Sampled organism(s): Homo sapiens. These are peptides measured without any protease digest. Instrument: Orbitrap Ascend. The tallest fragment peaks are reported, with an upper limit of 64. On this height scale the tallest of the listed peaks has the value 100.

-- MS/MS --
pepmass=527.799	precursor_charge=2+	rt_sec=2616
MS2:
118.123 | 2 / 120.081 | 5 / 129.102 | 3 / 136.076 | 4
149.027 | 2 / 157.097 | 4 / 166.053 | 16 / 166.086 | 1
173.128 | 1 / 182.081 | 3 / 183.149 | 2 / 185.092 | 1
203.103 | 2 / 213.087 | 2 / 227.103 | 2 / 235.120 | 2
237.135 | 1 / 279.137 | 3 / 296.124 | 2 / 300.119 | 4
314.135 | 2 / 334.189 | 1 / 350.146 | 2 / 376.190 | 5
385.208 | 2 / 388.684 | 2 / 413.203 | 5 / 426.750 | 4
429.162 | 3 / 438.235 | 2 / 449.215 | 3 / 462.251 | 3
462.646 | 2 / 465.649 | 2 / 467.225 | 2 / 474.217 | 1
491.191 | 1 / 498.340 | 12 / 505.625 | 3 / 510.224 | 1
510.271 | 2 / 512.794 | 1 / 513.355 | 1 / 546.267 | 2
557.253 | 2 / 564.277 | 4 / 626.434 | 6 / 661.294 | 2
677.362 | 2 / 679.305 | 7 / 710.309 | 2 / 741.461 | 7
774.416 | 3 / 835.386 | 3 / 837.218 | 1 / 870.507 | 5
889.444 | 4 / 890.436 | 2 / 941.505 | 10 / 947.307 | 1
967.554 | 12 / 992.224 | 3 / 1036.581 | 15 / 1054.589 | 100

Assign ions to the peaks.
y4 at 498.340; y5 at 626.434; y6 at 741.461; y7 at 870.507; y8 at 967.554; b2 at 185.092; b3 at 314.135; b4 at 429.162; b5 at 557.253; b8 2+ at 462.251; y7-H2O 2+ at 426.750; b3-H2O at 296.124; a2 at 157.097; precursor at 1054.589

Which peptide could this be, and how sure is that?
SPEDKPIRL - 99%
Likely co-fragmented peptide: DPHVTEPLM[Oxidation] (2+, m/z 527.75): y1 at 166.053; b2 at 213.087; y2 at 279.137; b3 at 350.146; y3 at 376.190; b4 at 449.215; b6 at 679.305; b8 at 889.444